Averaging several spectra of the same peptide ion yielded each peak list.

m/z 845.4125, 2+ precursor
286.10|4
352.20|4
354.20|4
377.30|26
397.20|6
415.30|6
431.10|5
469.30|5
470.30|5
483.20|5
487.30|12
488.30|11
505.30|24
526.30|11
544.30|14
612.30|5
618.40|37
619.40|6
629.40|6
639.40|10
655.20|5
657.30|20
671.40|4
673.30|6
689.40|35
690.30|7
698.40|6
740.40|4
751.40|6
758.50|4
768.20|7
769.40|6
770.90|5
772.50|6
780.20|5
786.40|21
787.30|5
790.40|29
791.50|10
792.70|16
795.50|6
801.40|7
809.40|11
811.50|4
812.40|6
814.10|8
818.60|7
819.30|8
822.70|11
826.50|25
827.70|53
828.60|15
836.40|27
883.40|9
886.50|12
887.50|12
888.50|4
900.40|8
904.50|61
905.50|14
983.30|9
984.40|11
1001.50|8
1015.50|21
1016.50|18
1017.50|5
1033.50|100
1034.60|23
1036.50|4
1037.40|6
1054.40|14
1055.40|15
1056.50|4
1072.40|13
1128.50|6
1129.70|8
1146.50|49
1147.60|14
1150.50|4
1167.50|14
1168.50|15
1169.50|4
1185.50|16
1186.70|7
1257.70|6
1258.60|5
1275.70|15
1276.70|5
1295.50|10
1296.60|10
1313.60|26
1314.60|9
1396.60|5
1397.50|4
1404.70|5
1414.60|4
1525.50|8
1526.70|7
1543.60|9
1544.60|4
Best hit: IGDEEIENTALQTEK (0.99)
Mods: none | Share of listed intensity explained: 70% | Backbone bonds with an ion: 12 of 14 | Source protein: RNA cytidine acetyltransferase (nat10, P87115) | Location: 670-684
Ion assignments: 286.10 b3, 377.30 y3, 397.20 b4-H2O, 415.30 b4, 487.30 y4-H2O, 505.30 y4, 526.30 b5-H2O, 544.30 b5, 618.40 y5, 619.40 y5 13C, 639.40 b6-H2O, 657.30 b6, 671.40 y6-H2O, 689.40 y6, 690.30 y6 13C, 772.50 y7-H2O, 786.40 b7, 787.30 b7 13C, 790.40 y7, 791.50 y7 13C, 836.40 p-H2O(2+), 883.40 b8-NH3, 886.50 y8-H2O, 887.50 y8-NH3, 888.50 y8-NH3 13C, 900.40 b8, 904.50 y8, 905.50 y8 13C, 984.40 b9-NH3, 1001.50 b9, 1015.50 y9-H2O, 1033.50 y9, 1034.60 y9 13C, 1054.40 b10-H2O, 1055.40 b10-NH3, 1056.50 b10-NH3 13C, 1072.40 b10, 1146.50 y10, 1147.60 y10 13C, 1167.50 b11-H2O, 1168.50 b11-NH3, 1169.50 b11-NH3 13C, 1185.50 b11, 1186.70 b11 13C, 1257.70 y11-H2O, 1275.70 y11, 1276.70 y11 13C, 1296.60 b12-NH3, 1313.60 b12, 1314.60 b12 13C, 1396.60 b13-H2O, 1397.50 b13-H2O 13C, 1404.70 y12, 1414.60 b13, 1543.60 b14, 1544.60 b14 13C

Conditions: Sample source (organism): Schizosaccharomyces pombe. Fragmentation used: CID. Fragment tolerance: 0.5 m/z.